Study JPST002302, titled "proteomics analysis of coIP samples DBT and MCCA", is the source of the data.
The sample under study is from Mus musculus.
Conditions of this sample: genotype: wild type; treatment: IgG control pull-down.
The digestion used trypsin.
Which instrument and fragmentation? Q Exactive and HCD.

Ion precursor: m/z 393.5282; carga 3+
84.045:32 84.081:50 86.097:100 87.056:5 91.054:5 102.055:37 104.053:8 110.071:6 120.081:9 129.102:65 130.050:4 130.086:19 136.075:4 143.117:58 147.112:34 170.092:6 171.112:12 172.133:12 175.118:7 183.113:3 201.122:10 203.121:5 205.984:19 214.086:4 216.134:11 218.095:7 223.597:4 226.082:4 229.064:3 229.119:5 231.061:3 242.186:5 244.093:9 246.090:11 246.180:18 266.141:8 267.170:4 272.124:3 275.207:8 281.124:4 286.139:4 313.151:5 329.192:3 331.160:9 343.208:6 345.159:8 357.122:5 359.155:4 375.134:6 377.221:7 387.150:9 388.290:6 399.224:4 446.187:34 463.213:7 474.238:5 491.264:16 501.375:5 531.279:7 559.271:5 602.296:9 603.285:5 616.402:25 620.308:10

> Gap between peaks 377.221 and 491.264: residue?
The gap amounts to 114.043; the matching residue is asparagine (N) at residue mass 114.043.

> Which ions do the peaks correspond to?
147.112 y1, 246.180 y2, 377.221 y3, 491.264 y4, 620.308 y5, 216.134 b2, 331.160 b3, 446.187 b4, 223.597 b4(2+), 559.271 b5, 129.102 y1-18, 130.086 y1-17, 474.238 y4-17, 602.296 y5-18, 603.285 y5-17, 313.151 b3-18, 531.279 a5, 345.159 int NMV, 357.122 int ENM-18, 359.155 int KDD, 375.134 int ENM, 84.045 immonium E-18, 84.081 immonium K-17, 86.097 immonium L/I, 87.056 immonium N, 102.055 immonium E, 104.053 immonium M

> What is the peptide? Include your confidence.
SKDDIENMVK
Estimated confidence: 99%

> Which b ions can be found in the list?
b2, b3, b4 and b5.

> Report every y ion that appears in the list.
y1, y2, y3, y4 and y5.

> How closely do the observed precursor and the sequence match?
theoretical_mz=393.5289; error=-1.8 ppm.

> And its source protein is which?
Stress-70 protein, mitochondrial (Hspa9, P38647), residues 554 to 563.